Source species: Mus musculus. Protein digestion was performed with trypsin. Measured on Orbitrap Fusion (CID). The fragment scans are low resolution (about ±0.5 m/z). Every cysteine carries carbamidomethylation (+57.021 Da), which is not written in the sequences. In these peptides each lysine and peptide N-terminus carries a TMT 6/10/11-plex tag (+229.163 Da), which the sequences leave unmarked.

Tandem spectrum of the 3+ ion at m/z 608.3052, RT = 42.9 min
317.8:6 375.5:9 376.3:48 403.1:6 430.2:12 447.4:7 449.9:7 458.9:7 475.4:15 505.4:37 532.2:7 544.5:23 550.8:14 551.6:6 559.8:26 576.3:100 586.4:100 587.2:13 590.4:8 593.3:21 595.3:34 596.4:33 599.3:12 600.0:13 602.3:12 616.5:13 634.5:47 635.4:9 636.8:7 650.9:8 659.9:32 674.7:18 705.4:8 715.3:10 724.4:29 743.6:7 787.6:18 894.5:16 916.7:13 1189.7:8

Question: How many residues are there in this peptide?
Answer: It contains 12 residues.

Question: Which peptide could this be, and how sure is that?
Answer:
#1 DEEALEDSAEEK | very strong

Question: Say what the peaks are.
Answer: 376.3 [y1], 505.4 [y2], 634.5 [y3], 317.8 [y3++], 705.4 [y4], 787.6 [b5], 916.7 [b6], 458.9 [b6++], 559.8 [b8++], 1189.7 [b9], 595.3 [b9++], 659.9 [b10++], 724.4 [b11++], 616.5 [y3-H2O], 449.9 [b6-H2O++], 550.8 [b8-H2O++], 586.4 [b9-H2O++], 650.9 [b10-H2O++], 635.4 [y3 iso1]

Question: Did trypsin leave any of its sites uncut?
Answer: None present.

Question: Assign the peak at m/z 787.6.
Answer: You are looking at b5 at m/z 787.6, which corresponds to the first 5 residues (DEEAL), charge 1+.